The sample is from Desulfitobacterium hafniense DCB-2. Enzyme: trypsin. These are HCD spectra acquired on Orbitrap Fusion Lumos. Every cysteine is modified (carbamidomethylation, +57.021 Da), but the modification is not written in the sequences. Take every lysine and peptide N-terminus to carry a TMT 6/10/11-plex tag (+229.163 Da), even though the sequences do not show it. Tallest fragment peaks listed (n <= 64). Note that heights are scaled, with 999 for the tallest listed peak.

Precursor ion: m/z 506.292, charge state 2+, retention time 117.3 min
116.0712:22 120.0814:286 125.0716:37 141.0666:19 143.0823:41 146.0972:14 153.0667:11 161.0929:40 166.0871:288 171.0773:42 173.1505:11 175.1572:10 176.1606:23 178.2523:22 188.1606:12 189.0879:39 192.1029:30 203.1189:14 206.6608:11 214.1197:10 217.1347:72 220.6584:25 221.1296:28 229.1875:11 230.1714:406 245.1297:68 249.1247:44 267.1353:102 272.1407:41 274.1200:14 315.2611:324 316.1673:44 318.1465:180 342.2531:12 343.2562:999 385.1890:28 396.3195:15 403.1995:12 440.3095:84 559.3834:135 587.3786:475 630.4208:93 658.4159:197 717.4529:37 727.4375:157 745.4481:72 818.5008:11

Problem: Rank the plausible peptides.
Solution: IPFASTF
Estimated confidence: secure, 99%

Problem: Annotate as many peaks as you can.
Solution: 120.0814: imm F | 161.0929: ST-CO internal | 166.0871: y_1 | 171.0773: ST-H2O internal | 189.0879: ST internal | 217.1347: PF-CO internal | 230.1714: whole tag | 245.1297: PF internal | 249.1247: y_2-H2O | 267.1353: y_2 | 315.2611: a_1 | 316.1673: PFA internal | 343.2562: b_1 | 403.1995: PFAS internal | 440.3095: b_2 | 559.3834: a_3 | 587.3786: b_3 | 630.4208: a_4 | 658.4159: b_4 | 717.4529: a_5 | 727.4375: b_5-H2O | 745.4481: b_5